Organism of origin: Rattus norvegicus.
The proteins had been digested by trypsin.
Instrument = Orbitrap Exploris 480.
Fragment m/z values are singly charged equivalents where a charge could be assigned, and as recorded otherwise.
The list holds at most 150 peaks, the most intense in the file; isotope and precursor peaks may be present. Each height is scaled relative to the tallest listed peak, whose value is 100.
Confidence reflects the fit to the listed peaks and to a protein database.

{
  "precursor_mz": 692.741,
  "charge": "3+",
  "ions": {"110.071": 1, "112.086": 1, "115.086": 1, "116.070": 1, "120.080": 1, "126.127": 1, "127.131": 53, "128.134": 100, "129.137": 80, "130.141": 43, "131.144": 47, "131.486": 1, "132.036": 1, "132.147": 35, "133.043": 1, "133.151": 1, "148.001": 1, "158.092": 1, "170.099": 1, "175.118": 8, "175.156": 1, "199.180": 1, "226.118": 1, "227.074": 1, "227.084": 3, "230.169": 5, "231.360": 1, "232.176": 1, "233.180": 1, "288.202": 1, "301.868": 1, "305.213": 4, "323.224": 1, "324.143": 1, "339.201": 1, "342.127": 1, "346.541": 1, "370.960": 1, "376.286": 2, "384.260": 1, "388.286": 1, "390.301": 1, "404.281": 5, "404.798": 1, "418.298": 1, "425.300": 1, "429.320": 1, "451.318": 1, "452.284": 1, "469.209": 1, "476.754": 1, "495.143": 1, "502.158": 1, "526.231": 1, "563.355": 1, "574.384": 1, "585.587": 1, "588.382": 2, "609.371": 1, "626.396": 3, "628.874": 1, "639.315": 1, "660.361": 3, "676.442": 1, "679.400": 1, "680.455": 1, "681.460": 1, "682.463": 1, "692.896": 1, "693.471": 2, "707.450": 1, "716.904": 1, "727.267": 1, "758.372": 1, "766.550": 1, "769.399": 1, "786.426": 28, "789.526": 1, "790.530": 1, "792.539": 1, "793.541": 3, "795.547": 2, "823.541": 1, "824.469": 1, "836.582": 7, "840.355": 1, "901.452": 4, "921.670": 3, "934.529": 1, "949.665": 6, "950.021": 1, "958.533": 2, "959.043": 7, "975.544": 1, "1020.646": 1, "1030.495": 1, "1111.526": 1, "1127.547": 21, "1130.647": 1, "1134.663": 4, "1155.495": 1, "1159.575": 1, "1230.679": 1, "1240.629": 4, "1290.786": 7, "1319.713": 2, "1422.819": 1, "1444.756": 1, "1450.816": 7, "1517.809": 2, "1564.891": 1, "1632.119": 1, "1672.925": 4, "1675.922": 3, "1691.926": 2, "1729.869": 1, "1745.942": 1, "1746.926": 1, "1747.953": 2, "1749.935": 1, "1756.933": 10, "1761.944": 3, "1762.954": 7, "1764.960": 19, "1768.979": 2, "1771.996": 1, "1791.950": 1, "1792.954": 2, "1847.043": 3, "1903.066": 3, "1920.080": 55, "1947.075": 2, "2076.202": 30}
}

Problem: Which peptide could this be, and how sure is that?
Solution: (tmtpro)-VK(tmtpro)LPEDC(cam)PQLLR - 99%

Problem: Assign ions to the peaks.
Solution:
  112.086 immonium R-NH3
  126.127 reporter
  127.131 reporter
  128.134 reporter
  129.137 reporter
  130.141 reporter
  131.144 reporter
  132.147 reporter
  133.043 immonium C(cam)
  133.151 reporter
  158.092 y1-NH3
  175.118 y1
  288.202 y2
  305.213 cleaved tag
  339.201 PQL internal
  342.127 PED internal
  376.286 a1
  384.260 y3-NH3
  404.281 b1
  452.284 PQLL internal
  502.158 PEDC(cam) internal
  588.382 b5++
  609.371 y5-NH3
  626.396 y5
  716.904 b7-H2O++
  727.267 PEDC(cam)PQ internal
  769.399 y6-NH3
  786.426 y6
  836.582 b2
  901.452 y7
  921.670 a3
  949.665 b3
  1030.495 y8
  1127.547 y9
  1240.629 y10
  1290.786 b6
  1422.819 a7
  1450.816 b7
  1672.925 y11
  1675.922 b9
  1771.996 b10-NH3
  2076.202 p

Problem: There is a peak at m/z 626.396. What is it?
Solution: The identity of the m/z 626.396 peak is y5: the last 5 residues (PQLLR), charge 1+.

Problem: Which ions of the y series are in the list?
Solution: y1, y2, y5, y6, y7, y8, y9, y10 and y11.

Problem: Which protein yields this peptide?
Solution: Plexin-A4 (Plxna4, D3ZES7), residues 694 to 705; the same sequence is also encoded elsewhere (other genes: 1).

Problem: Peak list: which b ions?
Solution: b1, b2, b3, b5, b6, b7 and b9.